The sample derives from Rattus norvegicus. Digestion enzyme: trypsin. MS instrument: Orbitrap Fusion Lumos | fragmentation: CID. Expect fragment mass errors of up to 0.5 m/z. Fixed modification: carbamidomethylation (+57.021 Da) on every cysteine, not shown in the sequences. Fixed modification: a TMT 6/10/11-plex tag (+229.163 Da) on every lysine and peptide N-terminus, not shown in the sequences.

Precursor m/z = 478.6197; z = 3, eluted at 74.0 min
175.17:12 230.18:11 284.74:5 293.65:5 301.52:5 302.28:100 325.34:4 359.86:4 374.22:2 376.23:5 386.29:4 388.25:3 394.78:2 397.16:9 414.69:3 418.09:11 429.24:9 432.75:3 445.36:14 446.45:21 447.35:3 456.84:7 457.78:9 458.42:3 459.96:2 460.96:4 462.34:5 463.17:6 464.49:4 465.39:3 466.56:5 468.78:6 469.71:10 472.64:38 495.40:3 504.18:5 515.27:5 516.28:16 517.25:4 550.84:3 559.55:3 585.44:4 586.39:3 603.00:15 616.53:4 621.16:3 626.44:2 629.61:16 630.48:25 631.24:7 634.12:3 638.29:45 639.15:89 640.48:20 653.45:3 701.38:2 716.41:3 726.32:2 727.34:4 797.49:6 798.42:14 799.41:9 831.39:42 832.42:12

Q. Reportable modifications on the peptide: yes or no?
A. No modifications to list.

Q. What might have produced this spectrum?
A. SQALSDAKR (0.99)

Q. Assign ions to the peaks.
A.
m/z 302.28: y3²⁺
m/z 831.39: b6
m/z 472.64: precursor-H2O³⁺
m/z 630.48: b8²⁺
m/z 516.28: b3
m/z 445.36: b2
m/z 832.42: b6 13C
m/z 175.17: y1
m/z 359.86: y4²⁺
m/z 517.25: b3 13C
m/z 495.40: y7²⁺
m/z 716.41: b5
m/z 459.96: y6²⁺

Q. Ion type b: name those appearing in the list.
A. b2, b3, b5, b6 and b8.